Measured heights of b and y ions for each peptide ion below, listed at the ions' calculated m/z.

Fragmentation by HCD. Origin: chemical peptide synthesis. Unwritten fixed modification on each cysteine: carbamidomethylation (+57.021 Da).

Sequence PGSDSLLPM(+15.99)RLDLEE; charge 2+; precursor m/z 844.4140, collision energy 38
148.060 59 y_1
155.081 494 b_2
242.114 423 b_3
277.103 24 y_2
357.140 999 b_4
444.173 247 b_5
557.257 165 b_6
649.824 35 b_12 2+
670.341 71 b_7
774.399 82 y_6
1018.487 259 y_8
1131.571 59 y_9
1244.656 12 y_10
1298.641 12 b_12
1331.688 24 y_11
1590.768 12 y_14

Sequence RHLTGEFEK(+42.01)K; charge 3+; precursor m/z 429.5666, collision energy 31
147.113 110 y_1
147.587 160 b_2 2+
204.129 100 b_3 2+
254.653 180 b_4 2+
283.164 170 b_5 2+
294.167 999 b_2
297.168 80 y_4 2+
317.218 649 y_2
347.685 90 b_6 2+
407.251 340 b_3
446.261 220 y_3
508.299 70 b_4
565.320 190 b_5
593.329 440 y_4
694.363 240 b_6
722.372 80 y_5
779.393 360 y_6
841.432 40 b_7
880.441 120 y_7
970.474 20 b_8

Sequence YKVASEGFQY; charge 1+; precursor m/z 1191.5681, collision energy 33
292.166 819 b_2
310.140 589 y_2
391.234 759 b_3
457.208 120 y_3
462.271 509 b_4
549.303 280 b_5
643.272 90 y_5
678.346 609 b_6
730.304 230 y_6
735.367 420 b_7
801.341 180 y_7
882.436 999 b_8
900.410 120 y_8
1010.494 809 b_9
1028.505 320 y_9

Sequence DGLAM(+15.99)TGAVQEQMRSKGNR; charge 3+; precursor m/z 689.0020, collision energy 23
286.140 500 b_3
357.177 250 b_4
504.212 166 b_5
605.260 83 b_6
617.309 166 y_10 2+
666.844 166 y_11 2+
702.362 166 y_12 2+
730.873 833 y_13 2+
781.397 999 y_14 2+
854.914 999 y_15 2+
890.433 833 y_16 2+

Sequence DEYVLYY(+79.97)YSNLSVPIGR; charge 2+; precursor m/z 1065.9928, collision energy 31
175.119 20 y_1
232.140 90 y_2
245.077 230 b_2
345.224 10 y_3
408.140 370 b_3
442.277 999 y_4
507.209 190 b_4
541.346 110 y_5
620.293 90 b_5
628.378 180 y_6
741.462 80 y_7
783.356 30 b_6
855.505 70 y_8
942.537 150 y_9
1026.386 60 b_7
1105.600 220 y_10
1189.449 20 b_8
1348.630 190 y_11
1503.608 30 b_11
1511.693 230 y_12
1624.777 160 y_13

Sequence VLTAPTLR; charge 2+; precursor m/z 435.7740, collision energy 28
175.119 20 y_1
213.160 210 b_2
243.655 90 y_4 2+
314.207 40 b_3
486.303 330 y_4
557.341 160 y_5
658.388 999 y_6
771.472 90 y_7

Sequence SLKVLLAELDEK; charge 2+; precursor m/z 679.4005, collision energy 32
147.113 120 y_1
201.123 90 b_2
276.155 280 y_2
329.218 160 b_3
391.182 170 y_3
428.287 579 b_4
504.266 200 y_4
541.371 170 b_5
579.342 400 y_10 2+
633.309 190 y_5
635.884 20 y_11 2+
654.455 120 b_6
704.346 450 y_6
725.492 40 b_7
817.430 559 y_7
854.535 40 b_8
930.514 999 y_8
967.619 20 b_9
1029.583 669 y_9
1082.646 50 b_10
1157.678 160 y_10
1211.688 10 b_11

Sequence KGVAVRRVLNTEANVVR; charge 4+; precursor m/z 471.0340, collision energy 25
274.187 125 y_2
373.256 62 y_3
441.933 125 b_12 3+
465.612 62 b_13 3+
487.299 187 y_4
558.336 187 y_5
585.011 999 y_16 3+
754.936 62 b_14 2+

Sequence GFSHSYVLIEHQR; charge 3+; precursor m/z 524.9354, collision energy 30
175.119 90 y_1
205.097 100 b_2
220.622 160 y_3 2+
285.143 50 y_4 2+
292.129 20 b_3
303.178 170 y_2
341.685 150 y_5 2+
389.680 20 b_7 2+
398.227 130 y_6 2+
429.188 50 b_4
440.236 539 y_3
446.222 30 b_8 2+
447.761 40 y_7 2+
516.220 60 b_5
529.293 20 y_8 2+
569.279 999 y_4
572.809 170 y_9 2+
635.814 20 b_11 2+
641.339 130 y_10 2+
679.283 180 b_6
682.363 639 y_5
684.855 180 y_11 2+
778.352 450 b_7
795.447 310 y_6
891.436 350 b_8
894.516 50 y_7
1004.520 40 b_9
1057.579 40 y_8
1133.563 20 b_10
1144.611 70 y_9

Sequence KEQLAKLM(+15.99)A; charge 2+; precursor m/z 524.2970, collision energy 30
237.090 999 y_2
258.145 371 b_2
350.174 599 y_3
386.203 342 b_3
395.728 29 y_7 2+
406.255 228 b_7 2+
460.250 143 y_8 2+
478.269 656 y_4
479.773 628 b_8 2+
499.287 314 b_4
549.307 999 y_5
570.325 457 b_5
662.391 656 y_6
698.420 400 b_6
790.449 828 y_7
811.504 400 b_7
919.492 942 y_8

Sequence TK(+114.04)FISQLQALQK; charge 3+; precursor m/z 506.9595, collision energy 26
147.113 170 y_1
275.171 110 y_2
294.179 70 y_5 2+
302.676 40 b_4 2+
344.193 140 b_2
346.192 90 b_5 2+
350.721 150 y_6 2+
388.255 130 y_3
410.222 90 b_6 2+
414.751 30 y_7 2+
458.267 70 y_8 2+
459.293 649 y_4
466.764 90 b_7 2+
491.261 190 b_3
530.793 30 b_8 2+
566.311 90 b_9 2+
587.351 999 y_5
588.343 270 y_10 2+
604.345 400 b_4
691.377 200 b_5
700.435 819 y_6
709.412 40 y_11 2+
819.436 699 b_6
828.494 90 y_7
915.526 120 y_8
932.520 120 b_7
1131.616 20 b_9

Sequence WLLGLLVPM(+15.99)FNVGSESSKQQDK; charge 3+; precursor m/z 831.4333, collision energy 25
147.113 30 y_1
262.140 20 y_2
300.171 410 b_2
413.255 70 b_3
470.276 90 b_4
518.257 30 y_4
583.360 100 b_5
696.444 70 b_6
795.513 80 b_7
820.416 30 y_7
849.394 999 y_15 2+
898.928 320 y_16 2+
955.470 220 y_17 2+
1012.012 50 y_18 2+
1036.491 20 y_9
1040.523 280 y_19 2+
1093.512 40 y_10
1097.065 290 y_20 2+
1153.607 30 y_21 2+
1192.580 20 y_11
1306.623 20 y_12
1453.692 20 y_13
1697.780 70 y_15

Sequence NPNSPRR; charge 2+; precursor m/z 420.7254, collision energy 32
175.119 490 y_1
212.103 190 b_2
258.156 70 y_4 2+
315.178 100 y_5 2+
326.146 30 b_3
331.220 10 y_2
363.704 999 y_6 2+
413.178 30 b_4
428.273 110 y_3
515.305 140 y_4
629.348 160 y_5
666.332 100 b_6
726.401 40 y_6

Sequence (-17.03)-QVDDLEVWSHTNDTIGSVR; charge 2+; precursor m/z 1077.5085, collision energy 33
175.119 140 y_1
211.108 50 b_2
274.187 30 y_2
326.135 90 b_3
361.219 30 y_3
418.241 200 y_4
441.162 999 b_4
531.325 70 y_5
550.278 140 y_10 2+
554.246 669 b_5
593.794 90 y_11 2+
632.373 360 y_6
683.288 470 b_6
686.834 120 y_12 2+
736.368 130 y_13 2+
747.400 80 y_7
782.357 110 b_7
800.889 50 y_14 2+
857.431 70 y_15 2+
861.442 190 y_8
914.945 30 y_16 2+
962.490 360 y_9
968.436 60 b_8
1055.468 30 b_9
1099.549 320 y_10
1186.581 589 y_11
1293.575 10 b_11
1372.660 519 y_12
1407.618 20 b_12
1471.729 150 y_13
1522.645 30 b_13
1600.771 60 y_14